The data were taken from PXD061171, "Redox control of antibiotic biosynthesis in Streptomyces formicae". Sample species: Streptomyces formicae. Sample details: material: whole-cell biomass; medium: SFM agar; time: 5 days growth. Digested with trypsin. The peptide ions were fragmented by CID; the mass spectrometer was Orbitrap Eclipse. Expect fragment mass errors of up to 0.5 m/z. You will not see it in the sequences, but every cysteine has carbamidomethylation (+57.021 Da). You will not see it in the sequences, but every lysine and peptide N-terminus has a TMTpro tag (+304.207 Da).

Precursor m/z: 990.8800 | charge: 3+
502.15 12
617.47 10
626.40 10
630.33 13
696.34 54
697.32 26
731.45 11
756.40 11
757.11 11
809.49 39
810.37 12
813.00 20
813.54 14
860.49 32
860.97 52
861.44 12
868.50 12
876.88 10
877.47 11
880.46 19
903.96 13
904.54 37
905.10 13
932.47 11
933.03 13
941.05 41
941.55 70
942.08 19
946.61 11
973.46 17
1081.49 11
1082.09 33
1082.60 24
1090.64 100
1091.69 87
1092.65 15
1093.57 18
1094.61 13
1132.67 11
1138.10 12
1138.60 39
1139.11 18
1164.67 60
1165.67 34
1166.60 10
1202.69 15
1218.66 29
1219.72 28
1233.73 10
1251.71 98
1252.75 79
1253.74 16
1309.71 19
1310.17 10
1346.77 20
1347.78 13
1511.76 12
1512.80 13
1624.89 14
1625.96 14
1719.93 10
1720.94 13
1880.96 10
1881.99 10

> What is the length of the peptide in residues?
Length: 25 residues.

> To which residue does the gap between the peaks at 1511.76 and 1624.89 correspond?
Gap of 113.13 observed, consistent with residue mass 113.08 for leucine or isoleucine (L/I).

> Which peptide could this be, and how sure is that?
LVVDNTFASPYLQQPLALGADVVVH [0.99]

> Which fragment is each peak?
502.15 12 ?
617.47 10 ?
626.40 10 b9++
630.33 13 ?
696.34 54 y7+
697.32 26 y7+ isotope
731.45 11 b4+
756.40 11 b11++
757.11 11 ?
809.49 39 y8+
810.37 12 y8+ isotope
813.00 20 b12++
813.54 14 ?
860.49 32 ?
860.97 52 y16++
861.44 12 ?
868.50 12 ?
876.88 10 ?
877.47 11 b13++
880.46 19 y9+
903.96 13 y17++
904.54 37 ?
905.10 13 ?
932.47 11 ?
933.03 13 ?
941.05 41 b14++
941.55 70 ?
942.08 19 ?
946.61 11 b6+
973.46 17 ?
1081.49 11 b17++
1082.09 33 ?
1082.60 24 ?
1090.64 100 y11+
1091.69 87 y11+ isotope
1092.65 15 ?
1093.57 18 b7+
1094.61 13 b7+ isotope
1132.67 11 ?
1138.10 12 ?
1138.60 39 b18++
1139.11 18 ?
1164.67 60 b8+
1165.67 34 b8+ isotope
1166.60 10 ?
1202.69 15 ?
1218.66 29 y12+
1219.72 28 ?
1233.73 10 b9-H2O+
1251.71 98 b9+
1252.75 79 b9+ isotope
1253.74 16 ?
1309.71 19 b22++
1310.17 10 ?
1346.77 20 y13+
1347.78 13 y13+ isotope
1511.76 12 b11+
1512.80 13 b11+ isotope
1624.89 14 b12+
1625.96 14 b12+ isotope
1719.93 10 y16+
1720.94 13 ?
1880.96 10 b14+
1881.99 10 b14+ isotope

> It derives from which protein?
Cystathionine gamma-synthase (J4032_05085, A0ABY3WHN3), residues 181 to 205; number of other genes with the same peptide: 1.

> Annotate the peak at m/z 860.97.
Ion: y16++. m/z: 860.97. Corresponds to the last 16 residues (PYLQQPLALGADVVVH), charge 2+.